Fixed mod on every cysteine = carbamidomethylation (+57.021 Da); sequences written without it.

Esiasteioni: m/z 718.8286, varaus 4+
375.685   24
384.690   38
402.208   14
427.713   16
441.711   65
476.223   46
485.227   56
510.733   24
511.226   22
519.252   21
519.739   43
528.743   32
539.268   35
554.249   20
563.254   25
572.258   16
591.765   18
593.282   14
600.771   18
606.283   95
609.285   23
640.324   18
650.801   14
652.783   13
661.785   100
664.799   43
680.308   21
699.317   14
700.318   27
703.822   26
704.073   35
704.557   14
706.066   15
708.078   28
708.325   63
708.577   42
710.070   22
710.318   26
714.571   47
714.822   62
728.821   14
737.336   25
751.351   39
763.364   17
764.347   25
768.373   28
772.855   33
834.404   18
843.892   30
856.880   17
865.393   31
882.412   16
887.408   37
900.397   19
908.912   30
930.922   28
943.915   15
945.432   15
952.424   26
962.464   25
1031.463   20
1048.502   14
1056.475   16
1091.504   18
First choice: SGTRHTQNSSSGQAASSHEQAR[+0.9840]SSAGER
Reliability: 0.90
Alternative assignments: none in contention
Modifications: citrullination on R22; Formula: C109H178N44O48; Theoretical neutral mass: 2871.2840 Da; Precursor error: +0.4 ppm; Cleavages seen: 16 of 27; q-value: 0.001; From protein: Filaggrin (FLG, P20930); Taxon: Homo sapiens
Ions assigned: b7-H2O 2+ = 375.69, b7 2+ = 384.69, b4 = 402.21, b8 2+ = 441.71, b9-H2O 2+ = 476.22, b9 2+ = 485.23, y5 = 519.25, b10-H2O 2+ = 519.74, b10 2+ = 528.74, b5 = 539.27, b11-H2O 2+ = 563.25, b11 2+ = 572.26, b12-H2O 2+ = 591.77, b12 2+ = 600.77, y6 = 606.28, b13 2+ = 664.80, b14 2+ = 700.32, p-NH3 4+ = 714.57, p-NH3 4+ iso1 = 714.82, y14-NH3 2+ = 728.82, y14 2+ = 737.34, b7-NH3 = 751.35, y7 = 763.36, y15-NH3 2+ = 764.35, b7 = 768.37, y15 2+ = 772.86, y8 = 834.40, y17-NH3 2+ = 856.88, y17 2+ = 865.39, b8 = 882.41, y18-NH3 2+ = 900.40, y18 2+ = 908.91, y19-NH3 2+ = 943.92, y9-NH3 = 945.43, y19 2+ = 952.42, y9 = 962.46, b10 = 1056.48, y10 = 1091.50

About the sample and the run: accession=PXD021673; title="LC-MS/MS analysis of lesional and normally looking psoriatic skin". Sample origin: Homo sapiens. Punch biopsies homogenised in liquid nitrogen, SDC lysis with TCEP/chloroacetamide, trypsin digestion, SDB-RPS StageTip cleanup; nano-LC on C18 column (55 min gradient), Q Exactive Plus DDA with HCD, label-free MaxQuant quantification. Enzyme: trypsin. MS2 fragmentation method: HCD.